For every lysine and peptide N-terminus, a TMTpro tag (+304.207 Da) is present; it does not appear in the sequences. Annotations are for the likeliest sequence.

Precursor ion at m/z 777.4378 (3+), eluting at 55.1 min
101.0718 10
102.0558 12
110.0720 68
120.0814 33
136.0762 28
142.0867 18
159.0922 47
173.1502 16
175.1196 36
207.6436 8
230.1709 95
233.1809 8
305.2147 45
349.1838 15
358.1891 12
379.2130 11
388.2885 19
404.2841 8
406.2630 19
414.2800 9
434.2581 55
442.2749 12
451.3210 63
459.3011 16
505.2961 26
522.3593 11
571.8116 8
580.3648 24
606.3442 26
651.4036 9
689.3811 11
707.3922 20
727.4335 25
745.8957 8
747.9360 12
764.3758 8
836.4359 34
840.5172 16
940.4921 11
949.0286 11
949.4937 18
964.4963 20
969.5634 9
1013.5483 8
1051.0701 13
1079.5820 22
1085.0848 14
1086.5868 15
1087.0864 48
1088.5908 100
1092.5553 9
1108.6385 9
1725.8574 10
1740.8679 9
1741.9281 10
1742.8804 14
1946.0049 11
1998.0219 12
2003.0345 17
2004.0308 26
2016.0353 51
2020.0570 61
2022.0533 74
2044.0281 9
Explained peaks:
y1 +K 451.3210
y2 +E 580.3648
y3 +F 727.4335
y4 +L 840.5172
y5 +E 969.5634
y9²⁺ 747.9360
y13²⁺ 949.0286
b1 +E 434.2581
b2 +A 505.2961
b3 +T 606.3442
b4 +T 707.3922
b5 +E 836.4359
b6 +Q 964.4963
b7 +Q 1092.5553
b10²⁺ +LRE 745.8957
b13²⁺ +LFE 940.4921
y6-NH3 1108.6385
b4-H2O 689.3811
a1 406.2630
imm Q 101.0718
imm E 102.0558
imm F 120.0814
whole tag 305.2147
Hits: {"EATTEQQLRELFEK": "almost certain"}
PTMs: only the fixed ones | Molecular formula: C90[13C]14H170N22[15N]4O33 | Calculated monoisotopic mass: 2329.2775 Da | Mass error: +6.0 ppm | Share of listed intensity explained: 33% | Bonds covered: 12 of 13 | Taxon: Mus musculus

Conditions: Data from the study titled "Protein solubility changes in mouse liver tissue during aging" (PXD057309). Species of origin: Mus musculus. Cleavage enzyme: trypsin. MS/MS on Orbitrap Exploris 480, fragmentation by HCD.